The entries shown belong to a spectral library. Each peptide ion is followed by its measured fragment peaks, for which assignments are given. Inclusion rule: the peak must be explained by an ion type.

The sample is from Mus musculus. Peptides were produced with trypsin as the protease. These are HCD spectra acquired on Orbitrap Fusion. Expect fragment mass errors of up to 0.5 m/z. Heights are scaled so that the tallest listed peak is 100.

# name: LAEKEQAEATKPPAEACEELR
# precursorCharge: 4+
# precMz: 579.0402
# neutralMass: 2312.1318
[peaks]
[157.14, 26] [a2 or y1-H2O]
[175.15, 10] [y1]
[185.11, 26] [b2]
[288.28, 16] [y2]
[417.27, 8] [y3]
[450.37, 5] [b8++]
[546.19, 19] [y4]
[558.00, 100] [y10++]
[622.06, 14] [y11++]
[649.27, 16] [y5]
[667.42, 14] [y18+++]
[708.04, 22] [y13++]
[710.71, 45] [y19+++]
[734.45, 76] [y20+++]
[772.61, 18] [y14++]
[808.14, 15] [y15++]
[849.37, 7] [y7]
[872.15, 10] [y16++]
[927.50, 5] [y17-H2O++]
[936.77, 14] [y17++]
[1017.47, 15] [y9]
[1018.50, 10] [y9 iso1]
[1114.52, 39] [y10]
[1115.53, 27] [y10 iso1]
How sure: 99%

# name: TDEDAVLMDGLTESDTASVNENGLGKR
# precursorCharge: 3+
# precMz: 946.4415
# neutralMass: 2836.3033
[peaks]
[175.07, 10] [y1]
[189.14, 6] [a2]
[217.13, 26] [b2]
[286.18, 11] [y2-NH3]
[346.15, 10] [b3]
[360.20, 16] [y3]
[387.21, 8] [y7++]
[443.21, 9] [b4-H2O]
[461.20, 15] [b4]
[462.18, 5] [b4 iso1]
[514.23, 15] [b5-H2O]
[530.33, 11] [y5]
[532.25, 25] [b5]
[533.23, 9] [b5 iso1]
[603.34, 9] [a6]
[613.30, 13] [b6-H2O]
[631.33, 21] [b6]
[632.33, 10] [b6 iso1]
[644.50, 8] [y6]
[744.38, 8] [b7]
[773.49, 5] [y7]
[839.66, 19] [y16++]
[887.59, 21] [y8]
[888.55, 12] [y8 iso1]
[896.23, 8] [y17++]
[924.80, 41] [y18++]
[982.28, 51] [y19++]
[1047.85, 72] [y20++]
[1073.64, 17] [y10]
[1074.60, 14] [y10 iso1]
[1095.30, 13] [y21-H2O++]
[1104.40, 100] [y21++]
[1144.71, 14] [y11]
[1153.90, 33] [y22++]
[1245.63, 13] [y12]
[1246.84, 19] [y24++]
[1311.51, 9] [y25++]
[1360.75, 6] [y13]
[1361.72, 6] [y13 iso1]
How sure: 99%

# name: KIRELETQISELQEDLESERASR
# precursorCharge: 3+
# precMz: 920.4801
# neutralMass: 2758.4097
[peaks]
[175.16, 9] [y1]
[245.27, 15] [y2-NH3 or y4++]
[353.31, 18] [y6++]
[398.30, 5] [b3]
[417.78, 4] [y7++]
[474.20, 35] [y8++]
[489.28, 4] [y4]
[556.57, 5] [b9++]
[705.59, 8] [y6]
[717.04, 13] [y12++]
[769.72, 24] [b6]
[878.17, 8] [y22+++]
[881.56, 9] [y15++]
[914.94, 100] [parent-H2O+++]
[1071.70, 4] [b18++]
[1111.56, 4] [b9]
[1117.30, 6] [y19++]
[1181.38, 8] [y20++]
[1214.23, 4] [b20++]
How sure: 99%

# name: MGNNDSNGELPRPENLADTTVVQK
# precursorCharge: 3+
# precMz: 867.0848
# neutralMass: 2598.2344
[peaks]
[129.13, 21] [y1-H2O]
[147.13, 11] [y1]
[257.16, 8] [y2-H2O]
[258.16, 14] [y2-NH3]
[275.22, 18] [y2]
[303.15, 11] [b3]
[374.26, 15] [y3]
[417.18, 8] [b4]
[515.20, 9] [b5-NH3]
[532.23, 13] [b5]
[675.48, 10] [y6]
[784.71, 100] [y14++]
[790.57, 15] [y7]
[841.25, 47] [y15++]
[861.50, 51] [y8]
[934.28, 50] [y17++]
[991.21, 44] [y18++]
[1034.87, 66] [y19++]
[1092.24, 48] [y20++]
[1149.33, 34] [y21++]
[1206.39, 12] [y22++]
[1234.89, 14] [y23++]
[1314.66, 8] [y12]
How sure: 99%